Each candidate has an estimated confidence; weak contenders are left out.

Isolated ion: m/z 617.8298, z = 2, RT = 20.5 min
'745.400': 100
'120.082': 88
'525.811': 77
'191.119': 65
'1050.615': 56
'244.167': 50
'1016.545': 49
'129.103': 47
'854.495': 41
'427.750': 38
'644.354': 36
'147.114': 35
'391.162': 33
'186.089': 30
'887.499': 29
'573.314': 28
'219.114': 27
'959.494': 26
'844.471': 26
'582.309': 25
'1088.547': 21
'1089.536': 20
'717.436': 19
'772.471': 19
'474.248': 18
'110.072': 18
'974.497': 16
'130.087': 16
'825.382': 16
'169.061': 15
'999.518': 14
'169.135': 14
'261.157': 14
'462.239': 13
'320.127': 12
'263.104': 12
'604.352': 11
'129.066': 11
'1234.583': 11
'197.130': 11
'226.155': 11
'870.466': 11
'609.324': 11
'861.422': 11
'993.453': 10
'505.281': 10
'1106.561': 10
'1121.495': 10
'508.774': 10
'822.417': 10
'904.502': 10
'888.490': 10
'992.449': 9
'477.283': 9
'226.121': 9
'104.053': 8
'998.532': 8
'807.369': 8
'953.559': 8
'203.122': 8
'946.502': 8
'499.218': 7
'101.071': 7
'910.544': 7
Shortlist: {"AFEDLRELNK": "99%"}
Molecular formula: C54H87N15O18
Calculated mass: 1233.6354 Da
Matched intensity: 36%
Cleavages seen: 7 of 9
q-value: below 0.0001
Measured neutral mass: 1233.645 Da
Residues the ladder does not order: L5-E7
Interpreted peaks:
'745.400': 100 (unknown)
'120.082': 88 (imm. F)
'525.811': 77 (unknown)
'191.119': 65 (a2)
'1050.615': 56 (unknown)
'244.167': 50 (unknown)
'1016.545': 49 (y8)
'129.103': 47 (y1-H2O)
'854.495': 41 (unknown)
'427.750': 38 (unknown)
'644.354': 36 (unknown)
'147.114': 35 (y1)
'391.162': 33 (unknown)
'186.089': 30 (unknown)
'887.499': 29 (y7)
'573.314': 28 (unknown)
'219.114': 27 (b2)
'959.494': 26 (unknown)
'844.471': 26 (unknown)
'582.309': 25 (y9 2+)
'1088.547': 21 (b9)
'1089.536': 20 (unknown)
'717.436': 19 (unknown)
'772.471': 19 (y6)
'474.248': 18 (unknown)
'110.072': 18 (unknown)
'974.497': 16 (b8)
'130.087': 16 (y1-NH3)
'825.382': 16 (unknown)
'169.061': 15 (unknown)
'999.518': 14 (y8-NH3)
'169.135': 14 (unknown)
'261.157': 14 (y2)
'462.239': 13 (unknown)
'320.127': 12 (unknown)
'263.104': 12 (unknown)
'604.352': 11 (unknown)
'129.066': 11 (unknown)
'1234.583': 11 (unknown)
'197.130': 11 (unknown)
'226.155': 11 (unknown)
'870.466': 11 (y7-NH3)
'609.324': 11 (unknown)
'861.422': 11 (b7)
'993.453': 10 (unknown)
'505.281': 10 (unknown)
'1106.561': 10 (unknown)
'1121.495': 10 (unknown)
'508.774': 10 (y8 2+)
'822.417': 10 (unknown)
'904.502': 10 (unknown)
'888.490': 10 (unknown)
'992.449': 9 (unknown)
'477.283': 9 (unknown)
'226.121': 9 (unknown)
'104.053': 8 (unknown)
'998.532': 8 (y8-H2O)
'807.369': 8 (unknown)
'953.559': 8 (unknown)
'203.122': 8 (unknown)
'946.502': 8 (a8)
'499.218': 7 (unknown)
'101.071': 7 (unknown)
'910.544': 7 (unknown)
Likely also present: AGFDVTAVQNGR, 2+, precursor 617.82. Ions: b2 129.066, b4 391.162, y4 474.248, y5 573.314, y6 644.354, y7 745.400, y8 844.471, y9 959.494, y10 1106.561

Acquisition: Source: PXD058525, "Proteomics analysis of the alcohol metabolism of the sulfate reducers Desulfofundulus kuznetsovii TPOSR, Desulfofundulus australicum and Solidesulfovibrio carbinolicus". Recorded for this sample: material: cells; genotype: wild type; treatment: electron donor: ethanol; dose: 20 mM; medium: sulfate basal medium with cobalt and vitamin B12; time: mid-exponential phase. Digest: trypsin. Instrument used: Orbitrap Exploris 480. Fragmentation used: HCD.